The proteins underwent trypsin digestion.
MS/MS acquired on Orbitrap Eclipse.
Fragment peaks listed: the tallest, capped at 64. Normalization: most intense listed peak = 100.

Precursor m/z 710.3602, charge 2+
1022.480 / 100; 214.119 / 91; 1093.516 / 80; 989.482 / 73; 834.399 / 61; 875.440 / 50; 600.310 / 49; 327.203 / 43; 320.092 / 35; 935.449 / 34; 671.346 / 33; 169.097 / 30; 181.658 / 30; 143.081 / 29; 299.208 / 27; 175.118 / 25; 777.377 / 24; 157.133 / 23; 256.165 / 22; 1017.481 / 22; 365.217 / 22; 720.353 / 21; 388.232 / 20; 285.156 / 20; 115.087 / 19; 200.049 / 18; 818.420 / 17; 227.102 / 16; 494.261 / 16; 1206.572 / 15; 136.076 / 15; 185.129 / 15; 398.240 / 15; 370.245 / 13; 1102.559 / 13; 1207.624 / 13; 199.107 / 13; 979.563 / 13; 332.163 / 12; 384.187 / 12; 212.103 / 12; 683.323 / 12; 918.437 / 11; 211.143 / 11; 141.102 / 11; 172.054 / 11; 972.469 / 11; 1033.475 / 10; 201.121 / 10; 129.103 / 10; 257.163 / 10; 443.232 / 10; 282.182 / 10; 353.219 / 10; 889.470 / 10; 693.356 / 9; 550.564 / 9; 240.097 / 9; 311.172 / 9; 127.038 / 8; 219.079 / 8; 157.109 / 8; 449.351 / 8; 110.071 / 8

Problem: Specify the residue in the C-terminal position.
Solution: It is lysine (K).

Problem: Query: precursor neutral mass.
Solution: Neutral mass: 1418.706 Da; formula: (m/z − 1.00728) × 2.

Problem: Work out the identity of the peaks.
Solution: 365.217 -> y(3) +FAK, 494.261 -> y(4) +E, 720.353 -> y(6) +PE, 777.377 -> y(7) +G, 834.399 -> y(8) +G, 935.449 -> y(9) +T, 1022.480 -> y(10) +S, 1093.516 -> y(11) +A, 143.081 -> b(2) +AA, 214.119 -> b(3) +A, 327.203 -> b(4) +L, 398.240 -> b(5) +A, 129.103 -> y(1)-H2O, 201.121 -> y(2)-NH3, 115.087 -> a(2), 299.208 -> a(4), 370.245 -> a(5), 157.133 -> int AL-CO, 185.129 -> int AL, 199.107 -> int PE-CO, 212.103 -> int GGP, 227.102 -> int PE, 256.165 -> int AAL

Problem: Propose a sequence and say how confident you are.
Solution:
- AAALASTGGPEEFAK, probability 0.99

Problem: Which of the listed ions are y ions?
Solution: y3, y4, y6, y7, y8, y9, y10 and y11.

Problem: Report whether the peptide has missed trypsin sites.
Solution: None.